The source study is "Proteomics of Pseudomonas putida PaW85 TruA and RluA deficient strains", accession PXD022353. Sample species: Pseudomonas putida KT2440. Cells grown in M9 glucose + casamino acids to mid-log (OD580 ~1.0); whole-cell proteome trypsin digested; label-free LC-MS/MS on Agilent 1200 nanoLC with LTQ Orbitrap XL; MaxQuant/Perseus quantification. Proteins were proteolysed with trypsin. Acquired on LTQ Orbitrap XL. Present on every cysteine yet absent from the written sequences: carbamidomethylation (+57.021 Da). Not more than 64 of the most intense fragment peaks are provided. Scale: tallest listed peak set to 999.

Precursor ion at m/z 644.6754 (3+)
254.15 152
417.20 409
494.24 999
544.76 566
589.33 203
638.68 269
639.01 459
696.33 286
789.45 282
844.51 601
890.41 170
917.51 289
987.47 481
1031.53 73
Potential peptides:
* RKFIIADTPGHEQYTR - 0.90
Elemental formula: C86H134N26O25 | Theoretical neutral mass: 1931.0013 Da | Error: +1.6 ppm | Share of listed intensity explained: 81% | Backbone bonds with an ion: 5 of 15 | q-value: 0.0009 | Protein's organism: Pseudomonas putida | Precursor neutral mass: 1931.004 Da
Peak assignments: 696.33: y5, 417.20: y6^2+, 890.41: y7, 987.47: y8, 494.24: y8^2+, 544.76: y9^2+, 844.51: b7, 638.68: precursor-H2O^3+, 639.01: precursor-NH3^3+